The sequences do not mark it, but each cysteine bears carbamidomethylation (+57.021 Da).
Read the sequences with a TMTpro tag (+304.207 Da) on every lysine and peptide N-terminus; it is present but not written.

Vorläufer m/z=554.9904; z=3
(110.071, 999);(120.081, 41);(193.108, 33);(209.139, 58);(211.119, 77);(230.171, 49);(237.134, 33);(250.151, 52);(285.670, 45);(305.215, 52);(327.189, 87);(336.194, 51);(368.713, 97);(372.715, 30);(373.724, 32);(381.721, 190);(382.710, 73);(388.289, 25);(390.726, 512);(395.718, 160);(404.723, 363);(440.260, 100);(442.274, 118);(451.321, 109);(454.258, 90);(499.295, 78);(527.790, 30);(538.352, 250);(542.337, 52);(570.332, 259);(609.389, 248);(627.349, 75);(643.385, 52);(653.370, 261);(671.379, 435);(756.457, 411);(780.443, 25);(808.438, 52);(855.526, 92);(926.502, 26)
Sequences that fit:
1. HGATHVFASK (prob. 0.99)
Chemical formula: C63[13C]14H121N17[15N]4O19; Calculated mass: 1661.9499 Da; Mass error: -0.3 ppm; Measured neutral mass: 1661.949 Da; Order not shown by the fragments: none
Annotation: 110.071 [immonium H], 671.379 [b4], 756.457 [y4], 404.723 [b5²⁺], 653.370 [b4-H2O], 570.332 [b3], 538.352 [y2], 609.389 [y3], 395.718 [b5-H2O²⁺], 442.274 [b1], 451.321 [y1], 855.526 [y5], 454.258 [b6²⁺], 327.189 [b4-H2O²⁺], 499.295 [b2], 209.139 [internal-HV-CO], 808.438 [b5], 643.385 [a4], 542.337 [a3], 250.151 [b2²⁺], 305.215 [whole tag], 336.194 [b4²⁺], 285.670 [b3²⁺], 120.081 [immonium F], 237.134 [internal-HV], 527.790 [b7²⁺], 780.443 [a5]

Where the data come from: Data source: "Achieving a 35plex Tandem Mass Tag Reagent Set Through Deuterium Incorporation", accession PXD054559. Taxonomy: Homo sapiens. Experimental condition: material: cells. Proteins were cut into peptides with trypsin. Spectra were acquired by HCD fragmentation.